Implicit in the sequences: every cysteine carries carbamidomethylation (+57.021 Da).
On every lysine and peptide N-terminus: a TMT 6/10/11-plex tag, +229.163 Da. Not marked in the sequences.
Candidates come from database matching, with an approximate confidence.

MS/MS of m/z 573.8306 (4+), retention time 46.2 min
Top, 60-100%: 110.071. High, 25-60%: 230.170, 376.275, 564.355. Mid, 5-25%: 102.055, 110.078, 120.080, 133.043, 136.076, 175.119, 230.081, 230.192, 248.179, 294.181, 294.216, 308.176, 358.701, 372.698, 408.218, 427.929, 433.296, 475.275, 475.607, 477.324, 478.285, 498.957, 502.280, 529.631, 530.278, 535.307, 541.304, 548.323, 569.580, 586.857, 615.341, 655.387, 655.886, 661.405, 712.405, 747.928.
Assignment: KAEITGNHNAHLN(+0.98)GK
Confidence: confident
Chemical formula: C91[13C]12H169N26[15N]3O29; Monoisotopic mass: 2291.2955 Da; Precursor mass error: -0.9 ppm; Share of listed intensity explained: 58%; Bond coverage: 9 of 14; Taxon: Canis lupus; Residues the ladder does not order: A2-N7
Peak assignments:
110.071 Imm-H
230.170 tag ion
376.275 y_1+
548.323 y_3+
586.857 b_7++
661.405 y_4+
433.296 y_2+
102.055 Imm-E
569.580 precursor-NH3++++
712.405 b_9++
655.886 b_8++ M+1
498.957 b_10+++
747.928 b_10++
655.387 b_8++
475.275 b_9+++
294.216 b_1++

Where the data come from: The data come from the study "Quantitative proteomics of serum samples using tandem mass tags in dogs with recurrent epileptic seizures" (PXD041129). Sample species: Canis lupus. Sample details: material: serum. The proteins had been digested by trypsin. The instrument was Q Exactive.